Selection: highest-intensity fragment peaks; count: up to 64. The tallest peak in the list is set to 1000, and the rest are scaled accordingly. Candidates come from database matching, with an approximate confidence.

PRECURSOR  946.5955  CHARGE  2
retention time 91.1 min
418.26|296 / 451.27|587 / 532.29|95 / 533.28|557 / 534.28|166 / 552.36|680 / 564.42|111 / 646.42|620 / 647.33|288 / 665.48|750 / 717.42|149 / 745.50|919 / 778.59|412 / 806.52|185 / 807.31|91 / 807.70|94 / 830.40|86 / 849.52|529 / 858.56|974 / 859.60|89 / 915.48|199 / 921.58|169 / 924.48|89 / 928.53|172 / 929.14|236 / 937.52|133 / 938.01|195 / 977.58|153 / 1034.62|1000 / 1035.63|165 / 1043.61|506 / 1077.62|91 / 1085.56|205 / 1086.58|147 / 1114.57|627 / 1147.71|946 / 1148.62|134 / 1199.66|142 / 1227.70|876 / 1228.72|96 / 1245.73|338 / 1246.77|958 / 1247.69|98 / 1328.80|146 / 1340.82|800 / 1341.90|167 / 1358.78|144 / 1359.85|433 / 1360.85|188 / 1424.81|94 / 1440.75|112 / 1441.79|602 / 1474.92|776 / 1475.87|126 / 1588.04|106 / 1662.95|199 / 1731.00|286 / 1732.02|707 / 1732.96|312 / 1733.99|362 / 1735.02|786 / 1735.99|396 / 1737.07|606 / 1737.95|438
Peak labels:
mz,ion
451.27,y(1)
552.36,y(2)
665.48,y(3)
778.59,y(4)
849.52,y(5)
977.58,y(6)
1034.62,y(7)
1147.71,y(8)
1246.77,y(9)
1360.85,y(10)
1474.92,y(11)
418.26,b(1)
532.29,b(2)
646.42,b(3)
745.50,b(4)
858.56,b(5)
915.48,b(6)
1043.61,b(7)
1114.57,b(8)
1227.70,b(9)
1340.82,b(10)
1441.79,b(11)
1424.81,b(11)-NH3
717.42,a(4)
937.52,parent-H2O^2
647.33,b(3) iso1
859.60,b(5) iso1
1035.63,y(7) iso1
1148.62,y(8) iso1
1228.72,b(9) iso1
1247.69,y(9) iso1
1341.90,b(10) iso1
1475.87,y(11) iso1
Assignment: (+304.21)-INNVLGQALLTK(+304.21)
Match probability: 99%
PTMs: a TMTpro tag on the N-terminus and a TMTpro tag on K12
Elemental formula: C73[13C]14H152N18[15N]4O23
Error: +0.7 ppm
Intensity explained: 65%
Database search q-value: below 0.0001
From protein: Tryptophan synthase beta chain (trpB, A0ABY3WQZ0)
Species: Streptomyces formicae
Neutral mass: 1891.176 Da
Residues the ladder does not order: none

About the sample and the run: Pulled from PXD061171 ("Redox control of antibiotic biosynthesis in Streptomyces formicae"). Sample species: Streptomyces formicae. Experimental condition: material: whole-cell biomass; medium: SFM agar; time: 5 days growth. Proteolytic enzyme: trypsin. Mass spectrometer: Orbitrap Eclipse. Fragmentation method: CID. Expect fragment mass errors of up to 0.5 m/z.